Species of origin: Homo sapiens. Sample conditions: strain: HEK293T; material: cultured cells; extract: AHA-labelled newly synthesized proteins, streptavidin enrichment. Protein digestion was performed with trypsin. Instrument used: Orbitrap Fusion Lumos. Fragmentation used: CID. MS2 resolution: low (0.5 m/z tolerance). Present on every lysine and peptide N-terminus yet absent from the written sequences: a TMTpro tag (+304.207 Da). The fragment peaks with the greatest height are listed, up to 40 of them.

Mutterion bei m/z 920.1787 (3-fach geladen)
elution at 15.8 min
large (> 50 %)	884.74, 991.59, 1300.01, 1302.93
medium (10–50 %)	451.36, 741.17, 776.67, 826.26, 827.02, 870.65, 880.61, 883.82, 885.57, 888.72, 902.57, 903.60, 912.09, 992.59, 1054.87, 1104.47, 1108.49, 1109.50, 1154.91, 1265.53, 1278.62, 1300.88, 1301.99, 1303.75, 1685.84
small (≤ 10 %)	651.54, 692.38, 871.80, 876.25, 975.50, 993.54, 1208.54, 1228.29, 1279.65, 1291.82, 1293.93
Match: EEETSIDVAGKPNEVTK (prob. 99%)
Modified residues: only the fixed ones
Molecular formula: C101[13C]21H203N23[15N]6O41
Theoretical neutral mass: 2757.5218 Da
Matched intensity: 47%
Bonds covered: 10 of 16
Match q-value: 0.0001
Source protein: Monocarboxylate transporter 1 (SLC16A1, P53985)
Measured neutral mass: 2757.514 Da
Stretches of unproven order: E1-E3, T4-S5, G10-K11, P12-E14
Ion assignments:
y1	451.36
y3	651.54
b3	692.38
y8^2+	741.17
y9^2+	776.67
y10^2+	826.26
b5	880.61
y11^2+	883.82
b11^2+	884.74
b6-18	975.50
y6	991.59
y6 M+1	992.59
b14^2+	1054.87
b15^2+	1104.47
b7	1108.49
b16^2+	1154.91
b9	1278.62
b9 M+1	1279.65